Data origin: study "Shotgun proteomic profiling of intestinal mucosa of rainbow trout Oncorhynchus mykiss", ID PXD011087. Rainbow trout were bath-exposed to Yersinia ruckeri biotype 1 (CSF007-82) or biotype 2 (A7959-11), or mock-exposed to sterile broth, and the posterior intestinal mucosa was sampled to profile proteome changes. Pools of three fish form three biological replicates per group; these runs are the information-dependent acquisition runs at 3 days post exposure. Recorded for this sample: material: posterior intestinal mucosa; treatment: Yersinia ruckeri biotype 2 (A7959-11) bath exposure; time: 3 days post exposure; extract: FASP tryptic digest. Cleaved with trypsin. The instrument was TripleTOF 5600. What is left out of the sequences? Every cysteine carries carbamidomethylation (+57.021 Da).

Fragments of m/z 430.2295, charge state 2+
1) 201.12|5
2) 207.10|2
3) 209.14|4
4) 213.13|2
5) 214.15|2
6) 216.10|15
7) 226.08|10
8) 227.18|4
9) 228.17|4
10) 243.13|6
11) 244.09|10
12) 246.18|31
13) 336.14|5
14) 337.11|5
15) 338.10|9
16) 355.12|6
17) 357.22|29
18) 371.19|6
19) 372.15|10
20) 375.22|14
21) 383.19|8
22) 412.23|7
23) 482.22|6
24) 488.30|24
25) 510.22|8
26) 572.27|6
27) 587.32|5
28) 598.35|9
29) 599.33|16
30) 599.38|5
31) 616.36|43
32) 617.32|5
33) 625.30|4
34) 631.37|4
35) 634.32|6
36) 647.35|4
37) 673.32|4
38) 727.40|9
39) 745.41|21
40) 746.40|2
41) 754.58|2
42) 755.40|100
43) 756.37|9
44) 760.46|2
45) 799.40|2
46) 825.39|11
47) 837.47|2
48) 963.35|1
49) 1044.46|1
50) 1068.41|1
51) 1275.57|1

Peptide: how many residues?
Its length is 7 residues.

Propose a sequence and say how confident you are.
NEQLEVK
Certainty: 99%

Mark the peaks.
mz,ion
216.10,a2
226.08,b2-H2O
243.13,int LE
244.09,b2
246.18,y2
357.22,y3-H2O
372.15,b3
375.22,y3
488.30,y4
598.35,y5-H2O
616.36,y5
727.40,y6-H2O
745.41,y6

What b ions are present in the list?
b2 and b3.

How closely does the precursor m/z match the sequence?
By calculation the m/z is 430.2296, which means an error of -0.3 ppm.

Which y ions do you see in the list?
y2, y3, y4, y5 and y6.

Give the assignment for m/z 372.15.
The identity of the m/z 372.15 peak is b3: the first 3 residues (NEQ), charge 1+.